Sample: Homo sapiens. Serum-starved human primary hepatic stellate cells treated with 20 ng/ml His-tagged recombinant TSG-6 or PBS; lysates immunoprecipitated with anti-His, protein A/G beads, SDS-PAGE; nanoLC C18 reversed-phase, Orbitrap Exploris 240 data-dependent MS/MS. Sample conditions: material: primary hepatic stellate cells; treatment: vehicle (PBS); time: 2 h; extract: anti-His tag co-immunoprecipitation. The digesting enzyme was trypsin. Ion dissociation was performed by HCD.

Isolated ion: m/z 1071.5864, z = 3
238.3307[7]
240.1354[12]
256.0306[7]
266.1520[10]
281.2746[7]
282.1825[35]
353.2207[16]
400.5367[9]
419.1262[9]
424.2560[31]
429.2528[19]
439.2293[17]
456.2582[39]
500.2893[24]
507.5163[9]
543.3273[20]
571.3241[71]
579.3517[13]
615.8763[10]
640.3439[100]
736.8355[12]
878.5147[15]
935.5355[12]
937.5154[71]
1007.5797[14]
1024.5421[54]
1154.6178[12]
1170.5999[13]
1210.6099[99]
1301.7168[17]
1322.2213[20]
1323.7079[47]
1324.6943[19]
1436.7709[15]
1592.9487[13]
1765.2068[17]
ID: AAPLAFPPLGLTPSPTASSLLGESPSLPSPPSR
Conf.: fairly high
Modifications: none
Elemental formula: C146H234N36O45
Explained intensity: 75%
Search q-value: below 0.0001
Protein's organism: Homo sapiens
Observed mass: 3211.737 Da
Residues the ladder does not order: A1-P3, P7-L9, L11-S19, G22-E23, P25-L27, P28-S29, P30-R33
Peaks accounted for: {"b(3)": 240.1354, "int APL": 282.1825, "b(4)": 353.2207, "b(5)": 424.2560, "int PLAF": 429.2528, "y(4)-17": 439.2293, "y(4)": 456.2582, "a(6)": 543.3273, "b(6)": 571.3241, "int PPLGLT": 579.3517, "y(6)": 640.3439, "b(9)": 878.5147, "b(10)": 935.5355, "y(9)": 937.5154, "y(10)": 1024.5421, "y(12)": 1210.6099, "y(13)": 1323.7079, "y(14)": 1436.7709}